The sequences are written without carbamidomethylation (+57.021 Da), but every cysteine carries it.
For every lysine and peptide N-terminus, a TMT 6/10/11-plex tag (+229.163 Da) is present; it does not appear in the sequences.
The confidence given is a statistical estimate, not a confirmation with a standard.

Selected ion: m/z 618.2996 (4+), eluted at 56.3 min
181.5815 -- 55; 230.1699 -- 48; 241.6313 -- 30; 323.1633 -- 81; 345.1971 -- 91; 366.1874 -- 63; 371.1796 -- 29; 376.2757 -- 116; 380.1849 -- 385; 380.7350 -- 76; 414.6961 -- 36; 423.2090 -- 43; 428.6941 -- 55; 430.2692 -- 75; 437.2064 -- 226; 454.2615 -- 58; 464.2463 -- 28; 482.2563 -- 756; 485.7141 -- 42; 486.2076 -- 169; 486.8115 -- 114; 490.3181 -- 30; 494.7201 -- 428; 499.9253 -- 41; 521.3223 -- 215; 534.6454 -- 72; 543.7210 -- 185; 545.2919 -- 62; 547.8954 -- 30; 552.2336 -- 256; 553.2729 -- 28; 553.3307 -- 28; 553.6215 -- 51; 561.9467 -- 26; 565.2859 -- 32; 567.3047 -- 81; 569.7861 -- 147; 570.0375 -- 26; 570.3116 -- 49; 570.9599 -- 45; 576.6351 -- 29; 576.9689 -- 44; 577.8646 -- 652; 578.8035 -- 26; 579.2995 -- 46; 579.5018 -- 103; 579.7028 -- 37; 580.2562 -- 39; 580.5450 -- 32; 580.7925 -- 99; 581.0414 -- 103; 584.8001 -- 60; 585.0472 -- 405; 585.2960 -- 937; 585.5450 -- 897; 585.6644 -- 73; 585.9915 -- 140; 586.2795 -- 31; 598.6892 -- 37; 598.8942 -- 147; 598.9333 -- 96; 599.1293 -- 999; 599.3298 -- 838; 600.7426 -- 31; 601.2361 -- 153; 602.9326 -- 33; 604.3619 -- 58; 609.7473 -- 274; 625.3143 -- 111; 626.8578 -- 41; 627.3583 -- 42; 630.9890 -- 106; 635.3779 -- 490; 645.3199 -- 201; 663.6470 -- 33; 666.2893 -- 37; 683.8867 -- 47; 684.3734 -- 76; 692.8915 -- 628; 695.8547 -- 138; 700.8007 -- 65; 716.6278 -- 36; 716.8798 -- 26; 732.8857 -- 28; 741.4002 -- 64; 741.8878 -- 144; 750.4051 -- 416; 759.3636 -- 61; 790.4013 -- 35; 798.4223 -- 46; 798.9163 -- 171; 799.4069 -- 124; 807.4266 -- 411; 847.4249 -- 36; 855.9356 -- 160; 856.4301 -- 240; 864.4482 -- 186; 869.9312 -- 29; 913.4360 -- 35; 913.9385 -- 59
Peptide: DHYNNDDDIS[+79.9663]LVRNNK
Conf.: 0.99
Modifications: phosphorylation on S10
Chemical formula: C95[13C]8H163N28[15N]2O38P
Cleavages seen: 15 of 15
Source protein: Zinc finger protein, putative (PF3D7_1433400, Q8ILC9)
Ions assigned: 230.17 intact tag; 241.63 b2 2+; 323.16 b3 2+; 345.20 b1; 371.18 b4-H2O 2+; 376.28 y1; 380.18 b4 2+; 380.74 y4 2+; 428.69 b5-NH3 2+; 430.27 y5 2+; 437.21 b5 2+; 454.26 a2; 464.25 b2-H2O; 482.26 b2; 485.71 b6-H2O 2+; 486.21 b6-NH3 2+; 486.81 y6 2+; 490.32 y2; 494.72 b6 2+; 521.32 y7-H3PO4 2+; 543.72 b7-NH3 2+; 552.23 b7 2+; 570.31 y7 2+; 577.86 y8-H3PO4 2+; 600.74 b8-H2O 2+; 601.24 b8-NH3 2+; 604.36 y3; 609.75 b8 2+; 626.86 y8 2+; 627.36 y8 2+ isotope; 635.38 y9-H3PO4 2+; 645.32 b3; 663.65 y14 3+; 666.29 b9 2+; 692.89 y10-H3PO4 2+; 700.80 b10-H3PO4 2+; 750.41 y11-H3PO4 2+; 759.36 b4; 807.43 y12-H3PO4 2+; 864.45 y13-H3PO4 2+; 913.44 y13 2+; 913.94 y13 2+ isotope

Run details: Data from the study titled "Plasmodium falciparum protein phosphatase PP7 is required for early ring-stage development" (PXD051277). Sample source (organism): Plasmodium falciparum 3D7. enzyme=trypsin. Spectra from Orbitrap Eclipse, fragmentation method CID.